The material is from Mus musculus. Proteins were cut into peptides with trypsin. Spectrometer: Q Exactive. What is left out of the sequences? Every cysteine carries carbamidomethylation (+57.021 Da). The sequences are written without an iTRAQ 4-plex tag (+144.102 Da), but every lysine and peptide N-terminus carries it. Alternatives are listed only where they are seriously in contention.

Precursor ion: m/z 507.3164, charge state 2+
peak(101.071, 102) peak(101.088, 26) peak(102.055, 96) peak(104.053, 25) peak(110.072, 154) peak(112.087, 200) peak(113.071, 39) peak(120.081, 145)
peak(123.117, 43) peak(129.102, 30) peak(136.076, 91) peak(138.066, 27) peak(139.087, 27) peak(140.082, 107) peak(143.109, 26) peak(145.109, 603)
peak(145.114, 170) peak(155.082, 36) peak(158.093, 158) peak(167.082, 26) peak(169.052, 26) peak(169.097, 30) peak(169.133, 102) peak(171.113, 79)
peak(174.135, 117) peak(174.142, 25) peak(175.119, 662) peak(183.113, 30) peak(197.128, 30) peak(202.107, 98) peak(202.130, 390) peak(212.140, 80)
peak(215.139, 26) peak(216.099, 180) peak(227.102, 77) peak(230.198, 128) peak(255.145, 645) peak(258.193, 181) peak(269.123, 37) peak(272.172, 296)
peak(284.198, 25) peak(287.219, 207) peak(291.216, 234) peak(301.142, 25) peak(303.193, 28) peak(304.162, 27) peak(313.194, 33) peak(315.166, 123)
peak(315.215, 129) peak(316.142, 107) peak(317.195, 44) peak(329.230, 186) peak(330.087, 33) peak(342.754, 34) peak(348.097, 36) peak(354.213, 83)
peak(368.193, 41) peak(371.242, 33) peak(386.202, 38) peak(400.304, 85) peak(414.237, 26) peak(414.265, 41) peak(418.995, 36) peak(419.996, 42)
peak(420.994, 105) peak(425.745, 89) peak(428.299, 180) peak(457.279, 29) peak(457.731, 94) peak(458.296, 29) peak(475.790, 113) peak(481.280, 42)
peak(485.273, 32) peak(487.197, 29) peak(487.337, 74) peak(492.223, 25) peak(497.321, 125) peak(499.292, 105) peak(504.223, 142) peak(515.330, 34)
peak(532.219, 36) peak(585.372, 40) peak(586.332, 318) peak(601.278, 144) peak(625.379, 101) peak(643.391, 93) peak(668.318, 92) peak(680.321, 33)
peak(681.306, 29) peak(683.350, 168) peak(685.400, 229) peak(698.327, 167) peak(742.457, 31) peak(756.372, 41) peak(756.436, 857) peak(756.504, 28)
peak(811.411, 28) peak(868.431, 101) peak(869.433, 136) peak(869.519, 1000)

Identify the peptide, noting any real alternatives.
LAVSQVPR (very high)

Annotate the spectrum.
- 101.071: imm. Q
- 112.087: imm. R-NH3
- 145.109: cleaved tag
- 158.093: y(1)-NH3
- 175.119: y(1)
- 230.198: a(1)
- 255.145: y(2)-NH3
- 258.193: b(1)
- 272.172: y(2)
- 315.166: int. VSQ
- 329.230: b(2)
- 354.213: y(3)-NH3
- 371.242: y(3)
- 386.202: int. AVSQ
- 400.304: a(3)
- 414.237: int. VSQV
- 428.299: b(3)
- 487.337: a(4)
- 497.321: b(4)-H2O
- 515.330: b(4)
- 586.332: y(5)
- 625.379: b(5)-H2O
- 643.391: b(5)
- 685.400: y(6)
- 742.457: b(6)
- 756.436: y(7)

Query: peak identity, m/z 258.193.
The peak at m/z 258.193 is the ion b(1), which here means the first residue (L), charge 1+.